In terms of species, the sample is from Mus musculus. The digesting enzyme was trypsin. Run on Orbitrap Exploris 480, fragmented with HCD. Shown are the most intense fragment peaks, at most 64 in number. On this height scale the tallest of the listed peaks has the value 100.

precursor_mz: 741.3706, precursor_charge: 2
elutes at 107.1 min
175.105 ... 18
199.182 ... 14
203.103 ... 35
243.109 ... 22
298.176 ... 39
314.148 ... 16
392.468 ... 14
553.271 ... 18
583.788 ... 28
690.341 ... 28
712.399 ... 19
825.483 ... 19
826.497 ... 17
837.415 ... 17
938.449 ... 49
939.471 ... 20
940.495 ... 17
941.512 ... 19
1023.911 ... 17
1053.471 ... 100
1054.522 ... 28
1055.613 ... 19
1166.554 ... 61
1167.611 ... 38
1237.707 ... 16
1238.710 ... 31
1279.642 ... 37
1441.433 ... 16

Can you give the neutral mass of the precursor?
From (m/z − 1.00728) × 2 we get 1480.727 Da.

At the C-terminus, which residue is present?
Arginine, written R.

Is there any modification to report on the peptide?
No, none.

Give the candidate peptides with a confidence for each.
{"TTIIDTFHQYSR": 0.99}

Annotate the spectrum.
175.105: a_2 | 203.103: b_2 | 298.176: b_3-H2O | 553.271: y_4 | 583.788: y_9^2 | 690.341: y_5 | 837.415: y_6 | 938.449: y_7 | 1053.471: y_8 | 1166.554: y_9 | 1279.642: y_10

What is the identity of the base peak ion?
The ion y_8 accounts for m/z 1053.471: the last 8 residues (DTFHQYSR), charge 1+.

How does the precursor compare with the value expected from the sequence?
The expected m/z is 741.3728, making the error -3.0 ppm.

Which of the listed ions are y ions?
y4, y5, y6, y7, y8, y9 and y10.